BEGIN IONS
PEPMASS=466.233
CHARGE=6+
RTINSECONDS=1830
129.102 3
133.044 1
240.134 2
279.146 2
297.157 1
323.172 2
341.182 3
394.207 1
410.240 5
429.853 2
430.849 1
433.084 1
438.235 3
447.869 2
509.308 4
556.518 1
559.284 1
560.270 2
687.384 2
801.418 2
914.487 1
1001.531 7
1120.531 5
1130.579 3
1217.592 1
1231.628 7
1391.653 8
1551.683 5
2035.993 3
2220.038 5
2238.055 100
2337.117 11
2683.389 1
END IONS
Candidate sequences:
#1 EKTPVSDRVTKC[Carbamidomethyl]C[Carbamidomethyl]TESLVNRRPC[Carbamidomethyl] | 0.99
Modifications: carbamidomethylation on C12, carbamidomethylation on C13 and carbamidomethylation on C23
Chemical formula: C112H194N38O39S3
Assignments: 2238.055 -> y18, 2337.117 -> y19, 1391.653 -> y11, 1231.628 -> y10, 1001.531 -> y8, 1551.683 -> y12, 2220.038 -> y18-H2O, 2035.993 -> y16, 341.182 -> b3-H2O, 1130.579 -> y9, 438.235 -> b4-H2O, 240.134 -> b2-H2O, 801.418 -> y6, 1217.592 -> y20++, 133.044 -> imm C(cam)

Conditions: Species: Homo sapiens. Recorded for this sample: material: blood plasma; extract: acetonitrile precipitation and HLB solid-phase extraction (peptides). No digest: the peptides were measured without adding a protease. Acquisition was done on Q Exactive.